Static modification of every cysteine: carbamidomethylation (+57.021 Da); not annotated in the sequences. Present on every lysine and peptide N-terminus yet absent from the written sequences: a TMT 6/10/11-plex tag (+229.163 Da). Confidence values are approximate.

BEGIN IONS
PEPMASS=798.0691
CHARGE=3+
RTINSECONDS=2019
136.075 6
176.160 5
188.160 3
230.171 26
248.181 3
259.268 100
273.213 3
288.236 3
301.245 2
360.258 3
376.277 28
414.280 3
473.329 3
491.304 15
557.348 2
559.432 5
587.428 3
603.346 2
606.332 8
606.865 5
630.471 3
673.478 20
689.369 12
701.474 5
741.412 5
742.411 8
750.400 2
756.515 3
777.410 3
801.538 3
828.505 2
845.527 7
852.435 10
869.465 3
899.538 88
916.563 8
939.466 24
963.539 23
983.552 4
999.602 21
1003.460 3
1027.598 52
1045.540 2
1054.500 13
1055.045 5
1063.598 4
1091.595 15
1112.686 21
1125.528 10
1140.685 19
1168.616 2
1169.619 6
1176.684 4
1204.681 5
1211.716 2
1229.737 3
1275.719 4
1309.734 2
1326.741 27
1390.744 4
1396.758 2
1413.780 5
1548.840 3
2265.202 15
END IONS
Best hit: KNM(ox)DQIANSYM(ox)DDK
Match probability: 90%
Elemental formula: C92[13C]12H169N22[15N]3O34S2 | Calculated monoisotopic mass: 2391.2019 Da | Precursor error: -6.9 ppm | Share of listed intensity explained: 54% | Bonds covered: 10 of 13 | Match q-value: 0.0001 | Protein match: Alkaline phosphatase 4 (phoA, P19406) | Residues: 173-186 | Taxon: Bacillus subtilis | Order not fixed by the main ion series: M3-D4, S9-M11
Labelled peaks:
  136.075 immonium Y
  230.171 cleaved tag
  376.277 y1
  491.304 y2
  559.432 a1
  587.428 b1
  606.332 y3
  673.478 a2
  689.369 y4-CH4SO
  701.474 b2
  852.435 y5-CH4SO
  899.538 b4-CH4SO
  939.466 y6-CH4SO
  963.539 b4
  1003.460 y6
  1027.598 b5-CH4SO
  1063.598 a5
  1091.595 b5
  1140.685 b6-CH4SO
  1176.684 a6
  1204.681 b6
  1211.716 b7-CH4SO
  1275.719 b7

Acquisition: Organism(s): Bacillus subtilis PY79. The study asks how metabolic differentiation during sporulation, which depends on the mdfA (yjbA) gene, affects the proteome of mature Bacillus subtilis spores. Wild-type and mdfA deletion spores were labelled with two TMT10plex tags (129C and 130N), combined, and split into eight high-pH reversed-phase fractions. Sample details: strain: PY79; material: mature spores; extract: high pH reversed-phase peptide fraction; fraction: 3. For digestion, trypsin was used. For these measurements the instrument was Orbitrap Fusion.